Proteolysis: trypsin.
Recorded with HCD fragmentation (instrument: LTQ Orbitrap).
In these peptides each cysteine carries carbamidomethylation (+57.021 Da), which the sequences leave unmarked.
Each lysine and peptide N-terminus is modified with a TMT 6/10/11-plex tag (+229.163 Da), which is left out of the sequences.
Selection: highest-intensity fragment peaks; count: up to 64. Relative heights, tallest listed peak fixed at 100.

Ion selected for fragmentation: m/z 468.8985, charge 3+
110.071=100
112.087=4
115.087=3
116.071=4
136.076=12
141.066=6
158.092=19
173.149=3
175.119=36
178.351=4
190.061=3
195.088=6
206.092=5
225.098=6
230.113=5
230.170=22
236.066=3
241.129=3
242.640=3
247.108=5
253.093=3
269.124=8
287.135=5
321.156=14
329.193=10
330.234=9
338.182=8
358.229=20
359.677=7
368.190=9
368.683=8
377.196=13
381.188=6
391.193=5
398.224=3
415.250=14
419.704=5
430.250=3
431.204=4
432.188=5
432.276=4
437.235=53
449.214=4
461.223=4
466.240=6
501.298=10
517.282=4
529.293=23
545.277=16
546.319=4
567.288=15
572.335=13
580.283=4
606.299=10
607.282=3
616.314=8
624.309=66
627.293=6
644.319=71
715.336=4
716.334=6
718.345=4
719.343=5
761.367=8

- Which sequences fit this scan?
  QGNDHGTQYR
Chance of being right: 99%
Alternatives: nothing close

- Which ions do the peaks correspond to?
  y1 = 175.119 | y2 = 338.182 | y3 = 466.240 | y4 = 567.288 | y5 = 624.309 | y6 = 761.367 | y6++ = 381.188 | b1 = 358.229 | b2 = 415.250 | b3 = 529.293 | b4 = 644.319 | b5++ = 391.193 | b6++ = 419.704 | y1-NH3 = 158.092 | y2-NH3 = 321.156 | y3-NH3 = 449.214 | y5-H2O = 606.299 | y5-NH3 = 607.282 | b2-NH3 = 398.224 | b4-NH3 = 627.293 | b7-H2O++ = 461.223 | a1 = 330.234 | a3 = 501.298 | internal HG = 195.088 | internal DH-CO = 225.098 | internal TQ = 230.113 | internal DH = 253.093 | internal GTQ-H2O = 269.124 | internal GTQ = 287.135 | Imm-H = 110.071 | Imm-R-NH3 = 112.087 | Imm-Y = 136.076 | cleaved tag = 230.170

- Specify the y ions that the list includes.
  y1, y2, y3, y4, y5 and y6.

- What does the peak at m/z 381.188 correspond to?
  m/z 381.188 represents y6++, namely the last 6 residues (HGTQYR), charge 2+.

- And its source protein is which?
  Mitochondrial peptide methionine sulfoxide reductase (MSRA, Q9UJ68, Homo sapiens), residues 149 to 158.